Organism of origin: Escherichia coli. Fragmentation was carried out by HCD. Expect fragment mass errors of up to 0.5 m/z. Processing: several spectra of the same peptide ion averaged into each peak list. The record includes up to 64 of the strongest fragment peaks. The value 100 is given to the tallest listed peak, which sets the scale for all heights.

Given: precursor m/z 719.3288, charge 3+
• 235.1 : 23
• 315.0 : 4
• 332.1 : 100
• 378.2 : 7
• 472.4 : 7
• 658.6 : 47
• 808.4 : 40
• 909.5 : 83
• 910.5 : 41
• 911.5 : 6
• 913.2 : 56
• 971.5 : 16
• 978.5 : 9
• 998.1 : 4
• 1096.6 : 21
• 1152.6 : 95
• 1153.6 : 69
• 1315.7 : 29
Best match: TDDFTFNYGWTYNKLDR [0.90]
Elemental formula: C99H134N24O31
Calculated monoisotopic mass: 2154.9647 Da
Explained intensity: 86%
Taxon: Escherichia coli
Identified fragments:
808.4: y6
909.5: y7
1152.6: y9
1315.7: y10
658.6: y10^2+
913.2: y14^2+
332.1: b3
315.0: b3-17
910.5: y7 isotope
1153.6: y9 isotope